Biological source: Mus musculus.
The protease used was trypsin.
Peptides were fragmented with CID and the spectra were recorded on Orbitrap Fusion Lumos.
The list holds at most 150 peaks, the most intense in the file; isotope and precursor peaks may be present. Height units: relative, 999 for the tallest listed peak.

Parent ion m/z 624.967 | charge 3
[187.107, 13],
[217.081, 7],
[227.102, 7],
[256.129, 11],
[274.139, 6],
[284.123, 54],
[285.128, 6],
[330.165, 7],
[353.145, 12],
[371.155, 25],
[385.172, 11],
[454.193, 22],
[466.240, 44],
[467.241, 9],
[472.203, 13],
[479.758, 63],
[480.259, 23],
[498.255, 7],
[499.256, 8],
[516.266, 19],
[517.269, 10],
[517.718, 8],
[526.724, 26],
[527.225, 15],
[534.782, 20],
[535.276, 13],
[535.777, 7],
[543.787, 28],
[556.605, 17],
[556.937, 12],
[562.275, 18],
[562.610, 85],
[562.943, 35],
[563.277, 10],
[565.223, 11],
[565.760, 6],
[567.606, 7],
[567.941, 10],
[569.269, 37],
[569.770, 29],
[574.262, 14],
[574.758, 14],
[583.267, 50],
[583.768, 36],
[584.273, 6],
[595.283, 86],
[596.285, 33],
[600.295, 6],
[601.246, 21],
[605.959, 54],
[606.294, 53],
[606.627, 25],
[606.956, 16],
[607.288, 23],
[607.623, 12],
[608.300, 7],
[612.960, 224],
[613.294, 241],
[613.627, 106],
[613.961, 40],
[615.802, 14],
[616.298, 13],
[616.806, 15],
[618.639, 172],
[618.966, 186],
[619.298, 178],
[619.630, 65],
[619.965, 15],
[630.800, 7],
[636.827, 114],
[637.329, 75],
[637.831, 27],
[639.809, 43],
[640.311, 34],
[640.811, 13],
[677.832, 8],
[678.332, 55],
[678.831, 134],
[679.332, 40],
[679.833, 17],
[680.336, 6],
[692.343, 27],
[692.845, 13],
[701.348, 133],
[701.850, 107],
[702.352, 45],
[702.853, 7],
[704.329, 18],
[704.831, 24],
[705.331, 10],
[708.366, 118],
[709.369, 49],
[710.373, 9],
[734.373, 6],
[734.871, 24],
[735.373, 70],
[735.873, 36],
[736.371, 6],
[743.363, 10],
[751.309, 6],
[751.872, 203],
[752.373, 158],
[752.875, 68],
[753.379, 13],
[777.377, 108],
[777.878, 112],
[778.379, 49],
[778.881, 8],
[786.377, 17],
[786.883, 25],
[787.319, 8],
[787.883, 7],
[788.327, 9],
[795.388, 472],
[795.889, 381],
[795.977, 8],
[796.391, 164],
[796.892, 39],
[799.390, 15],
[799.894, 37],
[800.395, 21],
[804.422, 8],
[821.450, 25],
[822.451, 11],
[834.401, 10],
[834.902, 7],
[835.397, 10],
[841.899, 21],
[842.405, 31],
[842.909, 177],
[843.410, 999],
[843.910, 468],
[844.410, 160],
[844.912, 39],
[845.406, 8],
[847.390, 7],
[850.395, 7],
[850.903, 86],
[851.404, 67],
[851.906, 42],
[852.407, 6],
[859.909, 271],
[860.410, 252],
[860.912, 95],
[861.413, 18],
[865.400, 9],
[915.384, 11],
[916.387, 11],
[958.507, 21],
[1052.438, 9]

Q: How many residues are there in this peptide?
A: Peptide length = 15 residues.

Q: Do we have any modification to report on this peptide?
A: No, none to report.

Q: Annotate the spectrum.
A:
217.081  internal ES
227.102  internal PE
256.129  a3
284.123  b3
285.128  b3 isotope
353.145  b4-H2O
371.155  b4
454.193  b5-H2O
466.240  y3
467.241  y3 isotope
472.203  b5
479.758  y7 2+
480.259  y7 2+ isotope
517.718  b9-H2O 2+
526.724  b9 2+
527.225  b9 2+ isotope
534.782  y8-H2O 2+
535.276  y8-NH3 2+
535.777  y8-NH3 2+ isotope
543.787  y8 2+
574.262  b10-H2O 2+
574.758  b10-H2O 2+ isotope
583.267  b10 2+
583.768  b10 2+ isotope
584.273  b10 2+ 2nd isotope
595.283  y4
596.285  y4 isotope
601.246  b6
605.959  y14 3+
606.294  y14 3+ isotope
606.627  y14 3+ 2nd isotope
606.956  y14 3+ 3rd isotope
630.800  b11-H2O 2+
636.827  y9 2+
637.329  y9 2+ isotope
637.831  y9 2+ 2nd isotope
639.809  b11 2+
640.311  b11 2+ isotope
640.811  b11 2+ 2nd isotope
692.343  y10-H2O 2+
692.845  y10-H2O 2+ isotope
701.348  y10 2+
701.850  y10 2+ isotope
702.352  y10 2+ 2nd isotope
702.853  y10 2+ 3rd isotope
704.329  b12 2+
704.831  b12 2+ isotope
705.331  b12 2+ 2nd isotope
708.366  y5
709.369  y5 isotope
710.373  y5 2nd isotope
743.363  y11-NH3 2+
751.872  y11 2+
752.373  y11 2+ isotope
752.875  y11 2+ 2nd isotope
753.379  y11 2+ 3rd isotope
786.377  y12-H2O 2+
786.883  y12-H2O 2+ isotope
787.319  b7
795.388  y12 2+
795.889  y12 2+ isotope
796.391  y12 2+ 2nd isotope
796.892  y12 2+ 3rd isotope
804.422  y6-NH3
821.450  y6
822.451  y6 isotope
850.903  y13-H2O 2+
851.404  y13-H2O 2+ isotope
851.906  y13-H2O 2+ 2nd isotope
852.407  y13-H2O 2+ 3rd isotope
859.909  y13 2+
860.410  y13 2+ isotope
860.912  y13 2+ 2nd isotope
861.413  y13 2+ 3rd isotope
915.384  b8
916.387  b8 isotope
958.507  y7
1052.438  b9

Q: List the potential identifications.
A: GPESTEWQHILEYQR [near certain]